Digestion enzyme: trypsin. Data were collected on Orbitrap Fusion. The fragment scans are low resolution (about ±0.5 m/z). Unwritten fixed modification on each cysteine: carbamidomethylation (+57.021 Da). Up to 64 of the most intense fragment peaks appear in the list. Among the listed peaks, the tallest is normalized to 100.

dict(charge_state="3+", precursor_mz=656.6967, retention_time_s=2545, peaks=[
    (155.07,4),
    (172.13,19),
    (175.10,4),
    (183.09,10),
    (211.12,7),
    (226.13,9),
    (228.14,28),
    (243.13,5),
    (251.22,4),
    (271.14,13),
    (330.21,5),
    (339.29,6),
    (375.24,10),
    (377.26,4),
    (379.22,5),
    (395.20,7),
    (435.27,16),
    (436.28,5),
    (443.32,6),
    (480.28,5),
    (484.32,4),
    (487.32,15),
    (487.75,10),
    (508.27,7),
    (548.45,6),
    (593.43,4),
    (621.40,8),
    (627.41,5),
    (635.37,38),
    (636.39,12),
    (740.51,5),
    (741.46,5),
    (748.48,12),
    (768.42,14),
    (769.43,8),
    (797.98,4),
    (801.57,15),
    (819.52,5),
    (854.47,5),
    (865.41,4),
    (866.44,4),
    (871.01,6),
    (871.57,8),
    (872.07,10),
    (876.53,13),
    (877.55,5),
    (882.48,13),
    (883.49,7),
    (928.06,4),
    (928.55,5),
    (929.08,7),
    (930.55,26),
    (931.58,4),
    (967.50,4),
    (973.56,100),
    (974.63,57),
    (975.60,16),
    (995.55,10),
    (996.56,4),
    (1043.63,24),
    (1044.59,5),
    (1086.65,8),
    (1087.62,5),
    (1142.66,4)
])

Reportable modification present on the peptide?
Nope.

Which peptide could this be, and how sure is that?
  LNFLEQHIPGAISLPYR, probability 99%

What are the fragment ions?
175.10: y1 | 435.27: y3 | 548.45: y4 | 635.37: y5 | 748.48: y6 | 819.52: y7 | 876.53: y8 | 973.56: y9 | 487.32: y9 2+ | 1086.65: y10 | 871.01: y15 2+ | 928.06: y16 2+ | 228.14: b2 | 375.24: b3 | 882.48: b7 | 995.55: b8 | 801.57: y7-H2O | 211.12: b2-NH3 | 865.41: b7-NH3 | 854.47: a7 | 436.28: y3 isotope | 636.39: y5 isotope | 877.55: y8 isotope | 883.49: b7 isotope | 974.63: y9 isotope | 996.56: b8 isotope | 1087.62: y10 isotope

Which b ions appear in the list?
b2, b3, b7 and b8.

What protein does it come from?
Rhodanese domain protein (Nmar_0680, A9A487), residues 162 to 178.